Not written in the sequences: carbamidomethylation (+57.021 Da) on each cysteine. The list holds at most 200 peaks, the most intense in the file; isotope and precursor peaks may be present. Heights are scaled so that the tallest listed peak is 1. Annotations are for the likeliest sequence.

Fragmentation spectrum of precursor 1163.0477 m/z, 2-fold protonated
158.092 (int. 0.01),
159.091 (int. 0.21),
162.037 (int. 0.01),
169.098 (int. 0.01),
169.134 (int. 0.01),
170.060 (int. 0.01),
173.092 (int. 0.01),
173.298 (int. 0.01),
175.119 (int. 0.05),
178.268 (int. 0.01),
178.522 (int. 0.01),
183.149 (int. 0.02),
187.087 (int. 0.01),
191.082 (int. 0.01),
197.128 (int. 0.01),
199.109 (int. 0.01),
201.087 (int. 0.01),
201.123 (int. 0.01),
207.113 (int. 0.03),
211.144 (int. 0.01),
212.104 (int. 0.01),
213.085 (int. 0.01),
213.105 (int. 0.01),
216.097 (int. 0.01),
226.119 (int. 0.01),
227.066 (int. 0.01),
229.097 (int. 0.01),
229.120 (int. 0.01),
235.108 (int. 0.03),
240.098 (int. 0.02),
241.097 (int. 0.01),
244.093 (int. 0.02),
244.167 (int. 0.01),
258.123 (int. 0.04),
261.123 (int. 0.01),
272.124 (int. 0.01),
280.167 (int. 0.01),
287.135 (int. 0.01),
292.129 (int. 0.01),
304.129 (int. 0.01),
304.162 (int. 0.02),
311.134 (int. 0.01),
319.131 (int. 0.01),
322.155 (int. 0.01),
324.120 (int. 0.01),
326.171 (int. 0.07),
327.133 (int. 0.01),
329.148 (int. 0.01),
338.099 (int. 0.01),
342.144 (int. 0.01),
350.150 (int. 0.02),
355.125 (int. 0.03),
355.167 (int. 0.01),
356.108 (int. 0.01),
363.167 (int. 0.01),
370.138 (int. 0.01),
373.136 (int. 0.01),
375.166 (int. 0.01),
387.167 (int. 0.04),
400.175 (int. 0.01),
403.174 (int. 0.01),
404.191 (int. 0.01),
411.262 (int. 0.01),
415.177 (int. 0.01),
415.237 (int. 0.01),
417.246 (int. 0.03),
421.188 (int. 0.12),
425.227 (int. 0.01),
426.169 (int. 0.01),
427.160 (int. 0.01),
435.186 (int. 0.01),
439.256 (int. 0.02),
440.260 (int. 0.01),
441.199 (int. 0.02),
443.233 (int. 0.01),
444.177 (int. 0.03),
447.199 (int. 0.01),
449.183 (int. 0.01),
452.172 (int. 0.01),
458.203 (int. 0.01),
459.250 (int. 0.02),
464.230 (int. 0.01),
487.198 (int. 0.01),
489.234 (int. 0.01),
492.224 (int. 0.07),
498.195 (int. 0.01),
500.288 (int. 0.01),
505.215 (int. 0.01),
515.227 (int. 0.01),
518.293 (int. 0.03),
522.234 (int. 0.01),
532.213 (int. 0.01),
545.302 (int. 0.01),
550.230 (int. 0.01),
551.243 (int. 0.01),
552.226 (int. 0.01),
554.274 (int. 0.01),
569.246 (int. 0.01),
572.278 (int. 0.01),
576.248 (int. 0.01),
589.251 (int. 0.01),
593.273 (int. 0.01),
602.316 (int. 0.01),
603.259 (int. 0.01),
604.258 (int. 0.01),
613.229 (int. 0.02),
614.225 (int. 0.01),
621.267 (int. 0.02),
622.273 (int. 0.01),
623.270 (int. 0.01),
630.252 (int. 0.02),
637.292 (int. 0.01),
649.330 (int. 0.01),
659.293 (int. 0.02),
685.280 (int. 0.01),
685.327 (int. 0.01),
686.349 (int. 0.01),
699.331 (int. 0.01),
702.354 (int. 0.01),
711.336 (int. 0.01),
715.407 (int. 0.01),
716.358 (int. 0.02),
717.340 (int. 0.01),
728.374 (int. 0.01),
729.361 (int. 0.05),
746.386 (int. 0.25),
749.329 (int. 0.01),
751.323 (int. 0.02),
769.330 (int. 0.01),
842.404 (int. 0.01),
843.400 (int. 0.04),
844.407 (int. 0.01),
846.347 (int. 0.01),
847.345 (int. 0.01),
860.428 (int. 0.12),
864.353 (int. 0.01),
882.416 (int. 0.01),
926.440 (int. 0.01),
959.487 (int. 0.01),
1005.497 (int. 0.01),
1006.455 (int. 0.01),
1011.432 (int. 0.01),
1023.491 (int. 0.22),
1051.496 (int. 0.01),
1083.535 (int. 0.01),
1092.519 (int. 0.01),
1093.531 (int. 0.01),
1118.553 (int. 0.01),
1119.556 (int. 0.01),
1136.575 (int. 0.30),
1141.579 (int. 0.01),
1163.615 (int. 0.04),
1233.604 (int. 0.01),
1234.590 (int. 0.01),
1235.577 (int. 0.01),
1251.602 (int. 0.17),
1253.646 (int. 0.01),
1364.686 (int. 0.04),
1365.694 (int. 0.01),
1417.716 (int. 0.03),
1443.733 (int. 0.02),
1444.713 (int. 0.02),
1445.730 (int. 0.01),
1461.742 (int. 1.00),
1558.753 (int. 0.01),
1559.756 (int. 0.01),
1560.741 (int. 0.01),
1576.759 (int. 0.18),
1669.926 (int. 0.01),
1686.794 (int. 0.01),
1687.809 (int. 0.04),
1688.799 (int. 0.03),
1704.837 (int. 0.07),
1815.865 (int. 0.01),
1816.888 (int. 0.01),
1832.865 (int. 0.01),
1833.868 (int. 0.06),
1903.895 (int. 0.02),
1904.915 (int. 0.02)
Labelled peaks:
m/z 175.12: y_1 +R
m/z 304.16: y_2 +E
m/z 417.25: y_3 +I
m/z 518.29: y_4 +T
m/z 649.33: y_5 +M
m/z 746.39: y_6 +P
m/z 860.43: y_7 +N
m/z 1023.49: y_8 +Y
m/z 1136.58: y_9 +I
m/z 1251.60: y_10 +D
m/z 1364.69: y_11 +I
m/z 1461.74: y_12 +P
m/z 1576.76: y_13 +D
m/z 1704.84: y_14 +Q
m/z 1833.87: y_15 +E
m/z 1904.92: y_16 +A
m/z 235.11: b_2 +AY
m/z 421.19: b_3 +W
m/z 492.22: b_4 +A
m/z 621.27: b_5 +E
m/z 749.33: b_6 +Q
m/z 864.35: b_7 +D
m/z 158.09: y_1-NH3
m/z 287.14: y_2-NH3
m/z 500.29: y_4-H2O
m/z 728.37: y_6-H2O
m/z 729.36: y_6-NH3
m/z 843.40: y_7-NH3
m/z 1233.60: y_10-H2O
m/z 1443.73: y_12-H2O
m/z 1444.71: y_12-NH3
m/z 1558.75: y_13-H2O
m/z 1687.81: y_14-NH3
m/z 1815.87: y_15-H2O
m/z 403.17: b_3-H2O
m/z 603.26: b_5-H2O
m/z 846.35: b_7-H2O
m/z 207.11: a_2
m/z 464.23: a_4
m/z 593.27: a_5
m/z 173.09: int(AE-CO)
m/z 183.15: int(PI-CO)
m/z 201.09: int(AE)
m/z 201.12: int(ID-CO)
m/z 211.14: int(PI)
m/z 212.10: int(NP)
m/z 213.09: int(DP)
m/z 216.10: int(QD-CO)
m/z 229.12: int(ID)
m/z 244.09: int(QD)
m/z 258.12: int(WA)
m/z 311.13: int(AEQ-H2O)
m/z 322.16: int(YW-CO)
m/z 326.17: int(DPI)
m/z 329.15: int(AEQ)
m/z 350.15: int(YW)
m/z 355.13: int(EQD-H2O)
m/z 373.14: int(EQD)
m/z 375.17: int(YNP)
m/z 387.17: int(WAE)
m/z 439.26: int(PIDI)
m/z 441.20: int(DPID)
m/z 443.23: int(PMTI)
m/z 515.23: int(WAEQ)
m/z 550.23: int(YWAE)
m/z 572.28: int(PMTIE)
m/z 602.32: int(PIDIY)
m/z 716.36: int(PIDIYN)
m/z 159.09: Imm-W
m/z 213.11: int(NP) M+1
m/z 440.26: int(PIDI) M+1
m/z 604.26: b_5-H2O M+1
m/z 622.27: b_5 M+1
m/z 844.41: y_7-NH3 M+1
m/z 847.35: b_7-H2O M+1
m/z 1365.69: y_11 M+1
m/z 1559.76: y_13-H2O M+1
m/z 1688.80: y_14-NH3 M+1
First choice: AYWAEQDPIDIYNPMTIER
P(correct): 99%
Close rivals: -
Calculated monoisotopic mass: 2324.0783 Da; Error: +1.1 ppm; Intensity explained: 83%; Protein match: Peptidase M13 N-terminal domain-containing protein (g.14296, A0A1B6FVN9); Residues: 269-287

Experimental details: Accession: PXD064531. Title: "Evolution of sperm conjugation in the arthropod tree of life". Experimental condition: organism: Cuerna striata; material: spermatostyles (pooled from several males); extract: SDS-PAGE gel slice, in-gel tryptic digest; fraction: gel slice 2. Protein cleavage by trypsin. The peptides were measured on Orbitrap Fusion Lumos.